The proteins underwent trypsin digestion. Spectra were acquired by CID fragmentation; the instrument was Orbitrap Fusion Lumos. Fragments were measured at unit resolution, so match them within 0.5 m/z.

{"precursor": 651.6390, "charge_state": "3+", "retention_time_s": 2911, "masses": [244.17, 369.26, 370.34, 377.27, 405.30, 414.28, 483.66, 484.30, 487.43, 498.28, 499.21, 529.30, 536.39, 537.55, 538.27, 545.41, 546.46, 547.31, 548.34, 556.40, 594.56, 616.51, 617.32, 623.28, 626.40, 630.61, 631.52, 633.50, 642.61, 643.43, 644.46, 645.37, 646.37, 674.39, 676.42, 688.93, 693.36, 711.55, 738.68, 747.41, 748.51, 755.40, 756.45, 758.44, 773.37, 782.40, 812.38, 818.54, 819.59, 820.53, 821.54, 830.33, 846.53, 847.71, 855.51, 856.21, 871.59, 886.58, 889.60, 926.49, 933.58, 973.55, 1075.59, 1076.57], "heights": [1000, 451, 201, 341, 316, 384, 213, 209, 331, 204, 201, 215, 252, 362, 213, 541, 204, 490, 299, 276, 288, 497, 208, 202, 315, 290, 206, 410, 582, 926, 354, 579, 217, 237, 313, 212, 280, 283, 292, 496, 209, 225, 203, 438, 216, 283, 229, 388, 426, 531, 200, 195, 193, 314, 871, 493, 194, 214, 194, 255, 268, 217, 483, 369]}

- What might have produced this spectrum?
  KLQWDDSM[+15.9949]C[+57.0215]EVMGIPK
Chance of being right: 99%
Runners-up: nothing close

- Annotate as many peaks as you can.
  - y2, 244.17
- y4, 414.28
- b4-H2O, 538.27
- y5, 545.41
- y5 13C, 546.46
- b4, 556.40
- y6-H2O, 626.40
- y7-H2O, 755.40
- y7, 773.37
- b14-H2O^2, 846.53
- b14^2, 855.51
- y14^2, 856.21
- y8, 933.58